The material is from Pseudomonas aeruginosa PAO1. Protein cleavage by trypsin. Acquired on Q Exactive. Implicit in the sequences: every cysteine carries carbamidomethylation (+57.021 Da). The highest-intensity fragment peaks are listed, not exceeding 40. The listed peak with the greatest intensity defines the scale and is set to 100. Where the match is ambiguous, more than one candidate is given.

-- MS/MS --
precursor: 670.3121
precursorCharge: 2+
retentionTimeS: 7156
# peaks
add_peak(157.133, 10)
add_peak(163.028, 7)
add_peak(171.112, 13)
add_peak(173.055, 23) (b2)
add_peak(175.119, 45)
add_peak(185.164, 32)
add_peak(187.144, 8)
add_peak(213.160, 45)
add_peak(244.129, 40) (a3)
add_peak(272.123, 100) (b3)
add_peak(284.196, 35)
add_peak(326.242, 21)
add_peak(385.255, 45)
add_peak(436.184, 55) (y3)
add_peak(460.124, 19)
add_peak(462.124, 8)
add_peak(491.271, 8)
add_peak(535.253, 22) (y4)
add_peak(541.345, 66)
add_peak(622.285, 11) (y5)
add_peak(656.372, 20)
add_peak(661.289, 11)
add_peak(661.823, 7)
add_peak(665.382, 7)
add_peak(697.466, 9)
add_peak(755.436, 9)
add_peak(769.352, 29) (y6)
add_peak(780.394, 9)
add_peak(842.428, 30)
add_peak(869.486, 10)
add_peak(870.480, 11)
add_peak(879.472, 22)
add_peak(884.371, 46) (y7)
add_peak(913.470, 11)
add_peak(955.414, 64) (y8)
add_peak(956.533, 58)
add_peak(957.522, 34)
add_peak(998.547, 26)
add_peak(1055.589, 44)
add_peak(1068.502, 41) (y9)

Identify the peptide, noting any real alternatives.
DGVIADFSVCEK
Posterior probability: 99%
Probably co-isolated: GIIVSNVDGVPIR (2+, m/z 669.89): 171.112 (b2), 175.119 (y1), 284.196 (b3), 385.255 (y3), 541.345 (y5), 656.372 (y6), 755.436 (y7), 869.486 (y8)